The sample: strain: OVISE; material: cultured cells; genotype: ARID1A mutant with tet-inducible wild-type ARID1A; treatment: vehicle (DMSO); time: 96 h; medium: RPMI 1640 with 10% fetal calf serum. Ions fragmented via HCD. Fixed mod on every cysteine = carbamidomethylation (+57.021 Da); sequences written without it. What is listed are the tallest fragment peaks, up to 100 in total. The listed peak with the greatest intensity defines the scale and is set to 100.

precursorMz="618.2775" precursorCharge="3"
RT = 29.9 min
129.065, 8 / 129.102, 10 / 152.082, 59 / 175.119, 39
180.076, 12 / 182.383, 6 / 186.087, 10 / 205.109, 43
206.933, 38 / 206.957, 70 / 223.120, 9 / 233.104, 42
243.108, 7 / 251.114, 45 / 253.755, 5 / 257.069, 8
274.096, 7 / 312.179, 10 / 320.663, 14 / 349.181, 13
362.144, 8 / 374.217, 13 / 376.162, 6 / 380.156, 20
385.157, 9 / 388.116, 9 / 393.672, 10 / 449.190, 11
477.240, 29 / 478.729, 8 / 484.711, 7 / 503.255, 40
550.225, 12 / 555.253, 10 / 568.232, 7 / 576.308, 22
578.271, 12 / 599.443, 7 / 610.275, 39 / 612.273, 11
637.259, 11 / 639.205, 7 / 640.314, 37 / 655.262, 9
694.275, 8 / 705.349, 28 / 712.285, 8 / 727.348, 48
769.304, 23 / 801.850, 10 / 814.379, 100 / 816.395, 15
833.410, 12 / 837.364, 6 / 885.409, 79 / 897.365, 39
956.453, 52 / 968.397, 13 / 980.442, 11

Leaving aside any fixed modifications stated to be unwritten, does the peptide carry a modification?
Yes, modified as follows: acetylation on the N-terminus.

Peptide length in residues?
Number of residues: 18.

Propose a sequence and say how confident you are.
[Acetyl]-HAETSSGGQAASSHEQAR
Estimated confidence: 0.99

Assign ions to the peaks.
a1 at 152.082; y1 at 175.119; b1 at 180.076; internal GQ at 186.087; a2 at 223.120; b2-H2O at 233.104; internal GGQ at 243.108; b2 at 251.114; y5^2+ at 320.663; b3-H2O at 362.144; y3 at 374.217; b3 at 380.156; b8^2+ at 385.157; b9^2+ at 449.190; y9^2+ at 478.729; b10^2+ at 484.711; y4 at 503.255; b5-H2O at 550.225; b5 at 568.232; parent-H2O^3+ at 612.273; b6-H2O at 637.259; y5 at 640.314; b6 at 655.262; b7-H2O at 694.275; b7 at 712.285; y6 at 727.348; b8 at 769.304; y16^2+ at 801.850; y7 at 814.379; y17^2+ at 837.364; y8 at 885.409; b9 at 897.365; y9 at 956.453; b10 at 968.397